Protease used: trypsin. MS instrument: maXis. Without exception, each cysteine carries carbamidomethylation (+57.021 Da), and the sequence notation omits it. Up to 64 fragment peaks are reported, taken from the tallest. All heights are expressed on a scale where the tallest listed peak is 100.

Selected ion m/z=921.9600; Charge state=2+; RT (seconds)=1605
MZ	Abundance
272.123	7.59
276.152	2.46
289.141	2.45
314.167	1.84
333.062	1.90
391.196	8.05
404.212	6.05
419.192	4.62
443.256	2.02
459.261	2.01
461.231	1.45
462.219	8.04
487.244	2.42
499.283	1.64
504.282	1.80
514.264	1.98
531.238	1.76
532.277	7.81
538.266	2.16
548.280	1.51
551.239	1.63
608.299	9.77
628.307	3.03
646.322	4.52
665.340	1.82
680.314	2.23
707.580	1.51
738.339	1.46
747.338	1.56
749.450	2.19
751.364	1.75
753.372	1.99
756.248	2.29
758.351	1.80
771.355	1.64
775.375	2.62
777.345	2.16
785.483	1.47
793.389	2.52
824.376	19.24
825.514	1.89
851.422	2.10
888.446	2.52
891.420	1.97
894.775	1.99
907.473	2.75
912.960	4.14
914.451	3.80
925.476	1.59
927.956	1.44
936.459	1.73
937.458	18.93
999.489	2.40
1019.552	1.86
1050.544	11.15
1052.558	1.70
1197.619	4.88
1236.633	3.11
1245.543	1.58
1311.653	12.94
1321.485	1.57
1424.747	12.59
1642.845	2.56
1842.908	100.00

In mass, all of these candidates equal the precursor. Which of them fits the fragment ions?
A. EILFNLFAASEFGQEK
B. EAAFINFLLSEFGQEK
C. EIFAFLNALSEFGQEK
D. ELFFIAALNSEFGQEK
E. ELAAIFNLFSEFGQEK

B: EAAFINFLLSEFGQEK. Tally of matched b and y ions: 6 for A, 17 for B, 7 for C, 6 for D and 7 for E.

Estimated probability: 99%
Annotation:
ion	m/z
b3	272.123
y2	276.152
a4	391.196
y3	404.212
b4	419.192
y4	461.231
a5	504.282
b5-H2O	514.264
b5	532.277
y5	608.299
b6-H2O	628.307
b6	646.322
b7-H2O	775.375
b7	793.389
y7	824.376
prec-H2O++	912.960
y8	937.458
b9	1019.552
y9	1050.544
y10	1197.619
y11	1311.653
y12	1424.747
y14	1642.845